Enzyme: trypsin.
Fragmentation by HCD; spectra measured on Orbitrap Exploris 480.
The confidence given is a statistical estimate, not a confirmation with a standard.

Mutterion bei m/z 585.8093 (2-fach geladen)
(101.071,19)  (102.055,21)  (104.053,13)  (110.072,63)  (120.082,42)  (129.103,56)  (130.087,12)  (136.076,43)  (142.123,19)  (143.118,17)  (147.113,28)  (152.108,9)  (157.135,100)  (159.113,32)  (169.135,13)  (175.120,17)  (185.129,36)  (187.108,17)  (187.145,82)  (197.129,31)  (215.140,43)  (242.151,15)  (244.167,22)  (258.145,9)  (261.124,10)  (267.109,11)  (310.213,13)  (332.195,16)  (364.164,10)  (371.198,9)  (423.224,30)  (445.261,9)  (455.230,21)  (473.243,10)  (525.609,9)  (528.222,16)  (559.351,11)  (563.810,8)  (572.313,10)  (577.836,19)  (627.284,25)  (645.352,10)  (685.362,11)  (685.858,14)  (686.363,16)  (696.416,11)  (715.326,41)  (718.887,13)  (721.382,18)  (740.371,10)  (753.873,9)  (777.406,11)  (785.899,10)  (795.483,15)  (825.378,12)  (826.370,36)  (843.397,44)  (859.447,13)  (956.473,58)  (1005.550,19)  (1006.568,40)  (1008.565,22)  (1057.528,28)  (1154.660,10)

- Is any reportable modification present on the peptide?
  None.

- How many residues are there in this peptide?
  Peptide length = 9 residues.

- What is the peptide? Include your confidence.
  LTLQEYFEK
Assignment confidence: 0.99

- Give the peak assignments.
  101.071 imm(Q)
102.055 imm(E)
120.082 imm(F)
129.103 y1-H2O
130.087 y1-NH3
136.076 imm(Y)
147.113 y1
187.145 a2
197.129 b2-H2O
215.140 b2
258.145 y2-H2O
310.213 b3-H2O
423.224 y3
715.326 y5
825.378 y6-H2O
826.370 y6-NH3
843.397 y6
956.473 y7
1057.528 y8

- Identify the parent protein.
  AIR synthase related protein, C-terminal domain (DEACI_1918, A0A8S0WNE0), residues 812 to 820.